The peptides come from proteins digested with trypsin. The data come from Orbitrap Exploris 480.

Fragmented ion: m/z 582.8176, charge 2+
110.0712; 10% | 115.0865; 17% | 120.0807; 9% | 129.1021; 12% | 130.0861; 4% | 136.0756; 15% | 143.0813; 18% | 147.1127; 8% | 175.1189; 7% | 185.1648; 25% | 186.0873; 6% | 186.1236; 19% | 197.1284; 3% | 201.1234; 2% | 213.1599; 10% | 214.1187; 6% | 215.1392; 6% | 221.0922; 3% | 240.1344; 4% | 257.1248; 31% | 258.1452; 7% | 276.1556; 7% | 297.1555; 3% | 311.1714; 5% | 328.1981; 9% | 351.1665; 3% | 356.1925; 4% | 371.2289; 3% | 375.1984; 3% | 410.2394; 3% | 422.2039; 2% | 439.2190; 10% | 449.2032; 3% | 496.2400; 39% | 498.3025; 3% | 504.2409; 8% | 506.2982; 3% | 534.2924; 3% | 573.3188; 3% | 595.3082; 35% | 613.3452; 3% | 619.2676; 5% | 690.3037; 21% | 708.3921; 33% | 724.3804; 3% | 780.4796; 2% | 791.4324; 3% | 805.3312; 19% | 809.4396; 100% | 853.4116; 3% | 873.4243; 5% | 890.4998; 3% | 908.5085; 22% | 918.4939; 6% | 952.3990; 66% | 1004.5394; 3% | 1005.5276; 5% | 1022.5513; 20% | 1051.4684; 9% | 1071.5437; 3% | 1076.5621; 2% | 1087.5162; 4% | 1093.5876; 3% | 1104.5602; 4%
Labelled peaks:
147.1127,y1 +K
276.1556,y2 +E
439.2190,y3 +Y
496.2400,y4 +G
595.3082,y5 +V
708.3921,y6 +L
809.4396,y7 +T
908.5085,y8 +V
1022.5513,y9 +N
1093.5876,y10 +A
143.0813,b2 +AA
257.1248,b3 +N
356.1925,b4 +V
129.1021,y1-H2O
130.0861,y1-NH3
258.1452,y2-H2O
791.4324,y7-H2O
890.4998,y8-H2O
1004.5394,y9-H2O
1005.5276,y9-NH3
1076.5621,y10-NH3
115.0865,a2
328.1981,a4
186.0873,internal-AN
186.1236,internal-NV-CO
197.1284,internal-TL-H2O
201.1234,internal-VT
214.1187,internal-NV
215.1392,internal-TL
221.0922,internal-GY
371.2289,internal-TLVG
449.2032,internal-VGYE
136.0756,imm Y
Likeliest peptide: AANVTLVGYEK
Confidence: 0.99
Formula: C52H85N13O17; Theoretical neutral mass: 1163.6186 Da
Likely also present: IVFDADEAER/2 at m/z 582.78, with y1 175.1189, b2 213.1599, y3 375.1984, y4 504.2409, y5 619.2676, y6 690.3037, y7 805.3312, y8 952.3990, y9 1051.4684